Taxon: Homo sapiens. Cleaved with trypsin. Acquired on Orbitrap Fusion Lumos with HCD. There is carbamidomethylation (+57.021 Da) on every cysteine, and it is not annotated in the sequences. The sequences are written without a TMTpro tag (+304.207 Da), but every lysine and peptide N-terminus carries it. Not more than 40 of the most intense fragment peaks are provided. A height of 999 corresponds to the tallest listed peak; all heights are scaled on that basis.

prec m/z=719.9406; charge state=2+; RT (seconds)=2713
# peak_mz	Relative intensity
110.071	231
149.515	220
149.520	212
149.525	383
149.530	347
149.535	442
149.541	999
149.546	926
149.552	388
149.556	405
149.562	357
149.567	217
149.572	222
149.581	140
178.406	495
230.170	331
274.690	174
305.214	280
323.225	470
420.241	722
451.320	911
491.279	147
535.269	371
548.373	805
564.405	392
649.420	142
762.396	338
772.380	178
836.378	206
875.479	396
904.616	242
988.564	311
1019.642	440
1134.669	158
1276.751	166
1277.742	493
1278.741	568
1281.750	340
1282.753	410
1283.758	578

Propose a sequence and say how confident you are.
DDIVQLK
Est. probability: 90%

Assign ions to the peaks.
451.320 y1
564.405 y2
904.616 y5
1019.642 y6
420.241 b1
535.269 b2
875.479 b5
988.564 b6
305.214 intact tag

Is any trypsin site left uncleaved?
Zero.

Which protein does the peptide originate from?
tRNA pseudouridine synthase Pus10 (PUS10, Q3MIT2), residues 177 to 183.